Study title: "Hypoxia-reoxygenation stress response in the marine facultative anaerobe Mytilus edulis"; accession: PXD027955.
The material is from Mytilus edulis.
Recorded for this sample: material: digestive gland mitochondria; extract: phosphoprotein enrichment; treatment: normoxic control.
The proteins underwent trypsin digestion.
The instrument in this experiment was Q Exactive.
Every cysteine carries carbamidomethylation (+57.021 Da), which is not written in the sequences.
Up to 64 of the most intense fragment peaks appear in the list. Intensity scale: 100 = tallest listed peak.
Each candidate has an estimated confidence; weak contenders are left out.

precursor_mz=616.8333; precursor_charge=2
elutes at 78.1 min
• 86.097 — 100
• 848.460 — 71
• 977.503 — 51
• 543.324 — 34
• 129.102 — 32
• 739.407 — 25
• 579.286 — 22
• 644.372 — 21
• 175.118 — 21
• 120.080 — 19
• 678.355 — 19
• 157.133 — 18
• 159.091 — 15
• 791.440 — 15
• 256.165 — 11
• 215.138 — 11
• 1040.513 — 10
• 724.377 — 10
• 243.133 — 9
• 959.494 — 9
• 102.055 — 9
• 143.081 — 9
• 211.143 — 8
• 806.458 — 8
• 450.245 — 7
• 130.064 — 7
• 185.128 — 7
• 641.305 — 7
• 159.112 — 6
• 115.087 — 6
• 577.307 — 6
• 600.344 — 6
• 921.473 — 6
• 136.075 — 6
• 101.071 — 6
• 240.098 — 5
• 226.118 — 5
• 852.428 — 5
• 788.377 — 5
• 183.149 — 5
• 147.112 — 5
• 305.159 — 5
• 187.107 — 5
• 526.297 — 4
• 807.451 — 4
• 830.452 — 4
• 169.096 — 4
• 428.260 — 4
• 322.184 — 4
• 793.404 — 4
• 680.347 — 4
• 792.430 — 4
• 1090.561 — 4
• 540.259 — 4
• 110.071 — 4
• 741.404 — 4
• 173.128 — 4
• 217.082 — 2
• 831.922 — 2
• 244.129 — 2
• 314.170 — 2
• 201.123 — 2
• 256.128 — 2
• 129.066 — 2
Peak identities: {"y1": 175.118, "y5": 543.324, "y6": 644.372, "y7": 791.440, "y8": 848.460, "y9": 977.503, "b2": 143.081, "b3": 256.165, "y4-H2O": 428.260, "y5-NH3": 526.297, "y8-H2O": 830.452, "y9-H2O": 959.494, "a2": 115.087, "AI-CO internal": 157.133, "PA internal": 169.096, "SI-CO internal": 173.128, "AI internal": 185.128, "SI internal": 201.123, "IE-CO internal": 215.138, "IE internal": 243.133, "PAS internal": 256.128, "AIE internal": 314.170, "immonium L/I": 86.097, "immonium E": 102.055, "immonium F": 120.080}
Candidate sequences:
* AAIEGFTPASIR: near certain, 99%
Modifications: none | Molecular formula: C55H89N15O17 | Error: -3.3 ppm | Share of listed intensity explained: 61% | Cleavages seen: 7 of 11 | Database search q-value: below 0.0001 | Measured neutral mass: 1231.652 Da